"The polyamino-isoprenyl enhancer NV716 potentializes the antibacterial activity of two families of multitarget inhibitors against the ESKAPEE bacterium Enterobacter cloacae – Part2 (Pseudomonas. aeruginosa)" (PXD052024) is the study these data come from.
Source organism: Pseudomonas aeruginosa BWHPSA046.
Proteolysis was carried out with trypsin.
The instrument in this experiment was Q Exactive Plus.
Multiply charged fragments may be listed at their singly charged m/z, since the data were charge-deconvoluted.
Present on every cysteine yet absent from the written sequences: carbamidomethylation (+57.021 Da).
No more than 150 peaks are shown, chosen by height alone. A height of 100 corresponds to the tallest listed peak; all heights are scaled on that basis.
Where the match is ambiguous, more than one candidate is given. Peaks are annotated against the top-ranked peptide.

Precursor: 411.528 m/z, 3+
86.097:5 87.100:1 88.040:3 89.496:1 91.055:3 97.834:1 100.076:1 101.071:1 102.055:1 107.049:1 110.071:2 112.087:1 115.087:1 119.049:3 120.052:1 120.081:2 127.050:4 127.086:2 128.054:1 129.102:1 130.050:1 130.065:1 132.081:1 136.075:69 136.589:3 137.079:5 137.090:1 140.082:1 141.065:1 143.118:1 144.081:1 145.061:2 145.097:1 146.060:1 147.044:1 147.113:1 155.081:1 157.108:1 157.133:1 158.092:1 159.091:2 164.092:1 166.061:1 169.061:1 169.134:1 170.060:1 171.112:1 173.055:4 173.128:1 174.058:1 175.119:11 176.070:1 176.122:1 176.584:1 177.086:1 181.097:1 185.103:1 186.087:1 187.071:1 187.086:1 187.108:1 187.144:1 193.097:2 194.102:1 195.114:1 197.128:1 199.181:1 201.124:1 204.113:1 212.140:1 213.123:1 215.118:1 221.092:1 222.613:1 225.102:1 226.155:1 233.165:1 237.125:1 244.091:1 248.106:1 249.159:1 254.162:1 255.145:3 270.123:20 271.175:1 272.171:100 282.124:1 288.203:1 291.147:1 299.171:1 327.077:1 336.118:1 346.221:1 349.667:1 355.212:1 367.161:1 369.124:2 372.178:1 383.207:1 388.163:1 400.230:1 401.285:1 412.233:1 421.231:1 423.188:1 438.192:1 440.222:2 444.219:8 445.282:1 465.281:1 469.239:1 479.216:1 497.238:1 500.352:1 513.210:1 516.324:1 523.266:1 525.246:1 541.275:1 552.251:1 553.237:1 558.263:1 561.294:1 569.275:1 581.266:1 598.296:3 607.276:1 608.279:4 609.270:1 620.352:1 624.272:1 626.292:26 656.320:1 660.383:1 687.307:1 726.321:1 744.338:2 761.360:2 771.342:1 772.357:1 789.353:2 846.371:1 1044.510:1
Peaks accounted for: y1 175.119, y2 272.171, y2 2+ 136.589, y4 444.219, y4 2+ 222.613, b6 789.353, b7 846.371, y1-H2O 157.108, y1-NH3 158.092, y2-H2O 254.162, y2-NH3 255.145, b6-H2O 771.342, a1 101.071, a2 248.106, a6 761.360, int GD-CO 145.061, int EG-H2O 169.061, int GD 173.055, int EG 187.071, Imm-L/I 86.097, Imm-D 88.040, Imm-E 102.055, Imm-R-NH3 112.087, Imm-L/I isotope 87.100, y2 2+ isotope 137.090, int GD isotope 174.058, y1 isotope 176.122
Call: QM[Oxidation]LRDEGDPR
Conf.: 90%
Competing matches: nothing close
Modifications: oxidation on M2
Chemical formula: C48H81N17O19S
Bonds covered: 4 of 9
Residues whose order the peaks leave open: Q1-E6